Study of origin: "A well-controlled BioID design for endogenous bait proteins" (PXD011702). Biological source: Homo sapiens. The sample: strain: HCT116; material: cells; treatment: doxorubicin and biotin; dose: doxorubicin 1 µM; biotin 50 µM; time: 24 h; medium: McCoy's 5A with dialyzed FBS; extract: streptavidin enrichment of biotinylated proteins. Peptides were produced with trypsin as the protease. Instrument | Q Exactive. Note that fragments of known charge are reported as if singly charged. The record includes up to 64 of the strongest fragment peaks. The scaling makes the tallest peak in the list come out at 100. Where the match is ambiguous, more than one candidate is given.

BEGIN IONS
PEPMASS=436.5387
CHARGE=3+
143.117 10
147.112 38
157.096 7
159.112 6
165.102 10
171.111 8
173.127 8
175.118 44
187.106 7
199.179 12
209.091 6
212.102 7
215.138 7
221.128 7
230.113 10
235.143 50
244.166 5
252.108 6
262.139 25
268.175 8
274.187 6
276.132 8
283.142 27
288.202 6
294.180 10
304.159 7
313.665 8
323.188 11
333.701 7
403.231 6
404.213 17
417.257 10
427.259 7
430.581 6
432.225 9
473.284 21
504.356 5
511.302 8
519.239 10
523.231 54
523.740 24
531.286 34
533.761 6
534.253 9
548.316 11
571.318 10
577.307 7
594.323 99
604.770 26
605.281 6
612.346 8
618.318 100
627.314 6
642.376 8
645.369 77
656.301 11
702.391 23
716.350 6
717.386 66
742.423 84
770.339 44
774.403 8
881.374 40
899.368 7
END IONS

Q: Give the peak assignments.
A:
  147.11 y1 +K
  262.14 y2 +D
  404.21 y4 +AA
  519.24 y5 +D
  656.30 y6 +H
  770.34 y7 +N
  523.23 y9(2+) +FQ
  604.77 y10(2+) +Y
  523.74 b9(2+)
  881.37 y8-17
  235.14 a2

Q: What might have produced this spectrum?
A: VYFQNHDAADK (confidence 0.99)

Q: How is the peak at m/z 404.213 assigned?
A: m/z 404.213 is assigned as y4, that is, the last 4 residues (AADK), charge 1+.

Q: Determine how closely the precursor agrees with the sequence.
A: Taking 436.5387 as the calculated m/z, the error equals 0.0 ppm.